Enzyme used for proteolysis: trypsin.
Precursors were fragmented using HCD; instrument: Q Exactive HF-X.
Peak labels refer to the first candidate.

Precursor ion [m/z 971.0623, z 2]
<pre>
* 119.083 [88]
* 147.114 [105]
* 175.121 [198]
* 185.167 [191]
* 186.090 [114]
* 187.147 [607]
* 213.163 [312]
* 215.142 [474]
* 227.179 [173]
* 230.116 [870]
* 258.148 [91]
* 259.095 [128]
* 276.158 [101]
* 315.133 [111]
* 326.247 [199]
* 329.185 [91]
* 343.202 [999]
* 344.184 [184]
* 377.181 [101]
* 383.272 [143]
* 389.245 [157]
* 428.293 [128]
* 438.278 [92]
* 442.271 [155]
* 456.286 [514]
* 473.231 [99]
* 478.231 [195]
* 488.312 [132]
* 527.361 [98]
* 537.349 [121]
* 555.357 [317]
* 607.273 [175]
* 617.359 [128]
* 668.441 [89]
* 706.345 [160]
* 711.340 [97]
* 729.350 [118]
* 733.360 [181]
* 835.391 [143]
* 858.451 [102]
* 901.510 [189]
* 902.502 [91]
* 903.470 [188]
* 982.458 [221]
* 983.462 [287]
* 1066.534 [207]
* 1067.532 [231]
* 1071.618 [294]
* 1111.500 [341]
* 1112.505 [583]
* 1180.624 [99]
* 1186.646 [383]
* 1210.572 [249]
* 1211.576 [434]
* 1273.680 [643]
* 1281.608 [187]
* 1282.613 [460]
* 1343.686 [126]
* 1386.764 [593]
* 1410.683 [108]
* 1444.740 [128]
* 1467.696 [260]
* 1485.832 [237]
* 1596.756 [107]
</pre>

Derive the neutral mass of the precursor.
It is 1940.110 Da, since (m/z − 1.00728) × 2 gives that value.

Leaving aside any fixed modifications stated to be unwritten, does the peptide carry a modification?
Yes, the following: deamidation on N8.

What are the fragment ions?
y1 +K 147.114
y2 +E 276.158
y3 +I 389.245
y4 +V 488.312
y5 +E 617.359
y8 +GNI 901.510
y10 +GL 1071.618
y11 +N(deam) 1186.646
y12 +S 1273.680
y13 +L 1386.764
y14 +V 1485.832
b2 +TQ 230.116
b3 +L 343.202
b4 +L 456.286
b5 +V 555.357
b6 +L 668.441
y2-H2O 258.148
b4-H2O 438.278
b5-H2O 537.349
a4 428.293
a5 527.361
internal LV-CO 185.167
internal LV 213.163
internal LL 227.179
internal LLV 326.247

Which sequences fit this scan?
TQLLVLSN(deam)GLGNIEVIEK, probability 99%

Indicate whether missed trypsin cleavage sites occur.
Missed cleavages: none.

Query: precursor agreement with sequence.
Calculated m/z 971.0488 implies an error of +13.9 ppm.

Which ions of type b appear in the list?
b2, b3, b4, b5 and b6.